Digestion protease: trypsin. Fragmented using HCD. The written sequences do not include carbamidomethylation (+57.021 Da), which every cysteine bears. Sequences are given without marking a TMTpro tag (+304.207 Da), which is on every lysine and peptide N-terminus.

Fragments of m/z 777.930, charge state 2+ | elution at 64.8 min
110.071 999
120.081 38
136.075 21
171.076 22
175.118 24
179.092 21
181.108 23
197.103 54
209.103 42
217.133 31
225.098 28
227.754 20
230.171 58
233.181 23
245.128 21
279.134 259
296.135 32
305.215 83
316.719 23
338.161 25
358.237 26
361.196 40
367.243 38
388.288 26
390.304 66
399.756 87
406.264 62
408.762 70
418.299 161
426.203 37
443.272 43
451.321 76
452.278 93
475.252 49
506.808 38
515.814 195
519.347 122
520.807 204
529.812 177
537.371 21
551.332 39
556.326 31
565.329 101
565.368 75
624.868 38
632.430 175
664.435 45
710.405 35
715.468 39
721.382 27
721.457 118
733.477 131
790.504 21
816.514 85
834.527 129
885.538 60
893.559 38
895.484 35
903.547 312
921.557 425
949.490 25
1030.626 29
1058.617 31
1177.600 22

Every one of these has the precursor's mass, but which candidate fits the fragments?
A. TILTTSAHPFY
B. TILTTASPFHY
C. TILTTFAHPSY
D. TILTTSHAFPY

D fits best. Matched fragment ions of the b and y series: 8 for A, 5 for B, 5 for C and 11 for D.

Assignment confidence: 0.99
Assignments: 279.134 (y2); 426.203 (y3); 406.264 (b1); 519.347 (b2); 632.430 (b3); 733.477 (b4); 834.527 (b5); 921.557 (b6); 1058.617 (b7); 529.812 (b7 2+); 565.329 (b8 2+); 715.468 (b4-H2O); 816.514 (b5-H2O); 903.547 (b6-H2O); 520.807 (b7-H2O 2+); 556.326 (b8-H2O 2+); 893.559 (a6); 1030.626 (a7); 181.108 (int(HA-CO)); 197.103 (int(SH-CO)); 209.103 (int(HA)); 217.133 (int(FP-CO)); 225.098 (int(SH)); 245.128 (int(FP)); 296.135 (int(SHA)); 110.071 (Imm-H); 120.081 (Imm-F); 136.075 (Imm-Y); 305.215 (whole tag)